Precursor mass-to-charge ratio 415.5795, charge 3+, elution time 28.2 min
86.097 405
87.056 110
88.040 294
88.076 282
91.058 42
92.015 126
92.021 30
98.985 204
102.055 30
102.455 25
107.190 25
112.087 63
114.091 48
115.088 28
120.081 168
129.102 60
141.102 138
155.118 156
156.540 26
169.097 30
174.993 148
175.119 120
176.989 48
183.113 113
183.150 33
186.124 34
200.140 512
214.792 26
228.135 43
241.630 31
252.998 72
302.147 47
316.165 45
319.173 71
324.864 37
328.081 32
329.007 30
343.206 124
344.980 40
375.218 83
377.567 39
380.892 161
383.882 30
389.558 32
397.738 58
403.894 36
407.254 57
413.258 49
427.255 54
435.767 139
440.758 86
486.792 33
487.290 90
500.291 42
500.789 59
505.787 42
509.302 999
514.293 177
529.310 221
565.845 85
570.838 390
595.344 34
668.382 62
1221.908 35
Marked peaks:
175.119 → y1
319.173 → y3
529.310 → y5
343.206 → y6++
435.767 → y7++
509.302 → y8++
565.845 → y9++
377.567 → y9+++
228.135 → b2
302.147 → y3-NH3
668.382 → y6-NH3
427.255 → y7-NH3++
500.291 → y8-H2O++
500.789 → y8-NH3++
87.056 → a1
200.140 → a2
86.097 → immonium L/I
112.087 → immonium R-NH3
120.081 → immonium F
Best candidate: NIFK[Carbamidomethyl]RPLGSR [0.75]
Precursor neutral mass: 1243.717 Da

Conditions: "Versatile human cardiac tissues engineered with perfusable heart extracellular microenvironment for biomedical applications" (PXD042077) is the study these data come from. Biological source: Sus scrofa domesticus. Decellularized porcine heart extracellular matrix (HEM) hydrogel, used as a scaffold for engineered human cardiac tissues, was profiled by bottom-up proteomics. The design tests reproducibility across production batches from one donor (A#1–A#3) and across different donor hearts (A, B, C). The sample was digested using trypsin. Instrument: Q Exactive HF (fragmentation by HCD).